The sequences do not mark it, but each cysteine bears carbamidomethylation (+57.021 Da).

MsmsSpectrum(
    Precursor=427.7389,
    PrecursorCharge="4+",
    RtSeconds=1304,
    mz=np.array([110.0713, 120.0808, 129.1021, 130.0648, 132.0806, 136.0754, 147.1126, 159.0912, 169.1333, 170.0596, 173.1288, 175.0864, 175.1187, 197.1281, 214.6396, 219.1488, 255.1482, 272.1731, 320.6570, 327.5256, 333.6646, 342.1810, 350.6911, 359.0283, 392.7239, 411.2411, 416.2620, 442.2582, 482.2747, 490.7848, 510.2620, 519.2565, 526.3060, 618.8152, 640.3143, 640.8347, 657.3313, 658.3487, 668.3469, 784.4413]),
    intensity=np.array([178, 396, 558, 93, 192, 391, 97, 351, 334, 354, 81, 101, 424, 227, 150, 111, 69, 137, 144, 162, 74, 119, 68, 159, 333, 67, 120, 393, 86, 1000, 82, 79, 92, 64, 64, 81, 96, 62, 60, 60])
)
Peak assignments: 175.1187 [y1], 784.4413 [y6], 392.7239 [y6 2+], 442.2582 [y7 2+], 490.7848 [y8 2+], 327.5256 [y8 3+], 526.3060 [y9 2+], 657.3313 [b5], 640.8347 [b11 2+], 668.3469 [y5-NH3], 482.2747 [y8-NH3 2+], 411.2411 [b3-NH3], 640.3143 [b5-NH3], 320.6570 [b5-NH3 2+], 272.1731 [a2], 169.1333 [int. PV-CO], 197.1281 [int. PV], 159.0912 [imm. W]
Suggested sequence: WLKNDAPVVQEPRR (99%)
Precursor mass error: +2.8 ppm
Explained intensity: 53%
Organism: Homo sapiens
Residues the ladder does not order: W1-D5, V9-E11, P12-R13

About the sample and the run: Material from Homo sapiens was analysed. Fragmentation used: HCD.